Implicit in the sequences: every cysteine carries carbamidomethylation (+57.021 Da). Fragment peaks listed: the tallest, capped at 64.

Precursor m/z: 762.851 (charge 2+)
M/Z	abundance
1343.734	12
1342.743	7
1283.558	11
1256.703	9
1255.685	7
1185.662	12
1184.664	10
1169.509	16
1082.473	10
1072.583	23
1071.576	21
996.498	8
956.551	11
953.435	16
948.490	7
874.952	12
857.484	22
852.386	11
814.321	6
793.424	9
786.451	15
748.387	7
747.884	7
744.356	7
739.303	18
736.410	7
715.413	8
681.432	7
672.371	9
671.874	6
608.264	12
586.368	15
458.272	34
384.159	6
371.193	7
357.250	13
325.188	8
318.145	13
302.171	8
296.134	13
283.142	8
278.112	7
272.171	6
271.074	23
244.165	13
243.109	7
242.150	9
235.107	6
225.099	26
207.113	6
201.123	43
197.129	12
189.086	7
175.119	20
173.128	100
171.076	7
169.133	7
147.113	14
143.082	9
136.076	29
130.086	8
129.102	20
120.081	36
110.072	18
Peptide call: AAVNSETLMCCLR - highly likely, 90%
Formula: C60H105N19O21S3
Monoisotopic mass: 1523.6895 Da
Bond coverage: 9 of 12
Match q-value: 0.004
From protein: Pyrethroid hydrolase Ces2e (Ces2e, Q8BK48)
Residues: 281-293
Taxon: Mus musculus
Neutral mass: 1523.687 Da
Labelled peaks: 143.082: b(2), 175.119: y(1), 242.150: b(3), 608.264: y(4), 739.303: y(5), 852.386: y(6), 953.435: y(7), 1082.473: y(8), 1169.509: y(9), 1283.558: y(10)

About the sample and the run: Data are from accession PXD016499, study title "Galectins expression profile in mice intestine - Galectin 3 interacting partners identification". Taxon: Mus musculus. Proteins were cut into peptides with trypsin. Method used for fragmentation: HCD.